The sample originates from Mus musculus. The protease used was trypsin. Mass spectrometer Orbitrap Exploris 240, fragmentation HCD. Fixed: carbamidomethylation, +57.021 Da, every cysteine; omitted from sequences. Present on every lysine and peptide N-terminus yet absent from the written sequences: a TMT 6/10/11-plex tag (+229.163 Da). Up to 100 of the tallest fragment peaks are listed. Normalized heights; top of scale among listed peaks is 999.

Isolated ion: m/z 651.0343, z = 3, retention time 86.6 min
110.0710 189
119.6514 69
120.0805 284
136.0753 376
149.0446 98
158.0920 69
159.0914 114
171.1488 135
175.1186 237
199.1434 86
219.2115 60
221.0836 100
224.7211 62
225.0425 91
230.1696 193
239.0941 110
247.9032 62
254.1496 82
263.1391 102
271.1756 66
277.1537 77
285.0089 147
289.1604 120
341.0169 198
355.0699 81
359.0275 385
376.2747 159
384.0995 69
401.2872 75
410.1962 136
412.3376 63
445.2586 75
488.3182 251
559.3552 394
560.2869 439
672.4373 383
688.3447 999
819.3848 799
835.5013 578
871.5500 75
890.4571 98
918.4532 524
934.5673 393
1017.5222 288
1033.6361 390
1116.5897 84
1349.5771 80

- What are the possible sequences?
  TNDQMVVVYLASLIR
Probability: 99%

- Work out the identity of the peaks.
  175.12	y1
401.29	y3
488.32	y4
559.36	y5
672.44	y6
835.50	y7
934.57	y8
1033.64	y9
445.26	b2
560.29	b3
688.34	b4
819.38	b5
918.45	b6
1017.52	b7
1116.59	b8
158.09	y1-17
271.18	y2-17
890.46	a6
171.15	internal VV-28
199.14	internal VV
263.14	internal VY
277.15	internal YL
136.08	Imm-Y
230.17	intact tag

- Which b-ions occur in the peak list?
  b2, b3, b4, b5, b6, b7 and b8.

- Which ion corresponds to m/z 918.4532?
  For m/z 918.4532, the assignment is b6: the first 6 residues (TNDQMV), charge 1+.